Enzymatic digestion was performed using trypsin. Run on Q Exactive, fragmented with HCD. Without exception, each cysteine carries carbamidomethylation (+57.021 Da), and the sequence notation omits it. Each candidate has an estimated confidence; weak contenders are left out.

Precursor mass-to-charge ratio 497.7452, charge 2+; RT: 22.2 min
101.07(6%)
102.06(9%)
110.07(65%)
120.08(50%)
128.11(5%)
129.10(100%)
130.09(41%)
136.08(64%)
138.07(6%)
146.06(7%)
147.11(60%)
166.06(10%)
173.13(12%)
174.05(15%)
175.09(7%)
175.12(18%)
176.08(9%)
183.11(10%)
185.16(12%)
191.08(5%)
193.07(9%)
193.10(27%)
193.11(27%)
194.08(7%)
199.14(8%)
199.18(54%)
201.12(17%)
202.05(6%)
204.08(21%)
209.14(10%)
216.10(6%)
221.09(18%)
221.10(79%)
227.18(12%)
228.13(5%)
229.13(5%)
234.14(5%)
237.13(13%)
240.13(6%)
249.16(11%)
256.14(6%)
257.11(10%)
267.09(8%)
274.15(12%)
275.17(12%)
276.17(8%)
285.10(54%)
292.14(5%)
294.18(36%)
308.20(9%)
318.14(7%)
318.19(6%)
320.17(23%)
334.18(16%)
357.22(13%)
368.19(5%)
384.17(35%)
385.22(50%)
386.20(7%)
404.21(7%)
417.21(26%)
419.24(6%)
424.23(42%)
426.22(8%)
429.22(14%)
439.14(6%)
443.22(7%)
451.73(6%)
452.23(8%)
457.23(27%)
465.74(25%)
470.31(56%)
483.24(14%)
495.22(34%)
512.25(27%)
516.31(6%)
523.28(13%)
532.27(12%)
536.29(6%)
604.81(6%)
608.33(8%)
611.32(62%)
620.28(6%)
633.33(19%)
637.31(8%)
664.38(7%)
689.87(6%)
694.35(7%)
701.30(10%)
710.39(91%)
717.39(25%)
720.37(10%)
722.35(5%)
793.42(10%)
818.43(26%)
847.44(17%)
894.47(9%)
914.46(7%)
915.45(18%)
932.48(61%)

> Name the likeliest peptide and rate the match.
M[Oxidation]HVVW[Dioxidation]FK (strong, 90%)

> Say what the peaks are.
110.07 [imm(H)], 120.08 [imm(F)], 129.10 [y1-H2O], 130.09 [y1-NH3], 147.11 [y1], 221.10 [b2-CH4SO], 257.11 [a2], 267.09 [b2-H2O], 276.17 [y2-H2O], 285.10 [b2], 294.18 [y2], 320.17 [b3-CH4SO], 384.17 [b3], 417.21 [VVW[Dioxidation] internal], 419.24 [b4-CH4SO], 424.23 [y6^2], 465.74 [precursor-CH4SO^2], 483.24 [b4], 495.22 [y3-NH3], 512.25 [y3], 611.32 [y4], 637.31 [b5-CH4SO], 710.39 [y5], 847.44 [y6]

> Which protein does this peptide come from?
Titin (TTN, Q8WZ42), residues 12529 to 12535.

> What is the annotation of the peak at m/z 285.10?
Ion b2 is the peak at m/z 285.10: the first 2 residues (MH), charge 1+.

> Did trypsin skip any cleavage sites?
No missed sites.

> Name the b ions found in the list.
b2, b3 and b4.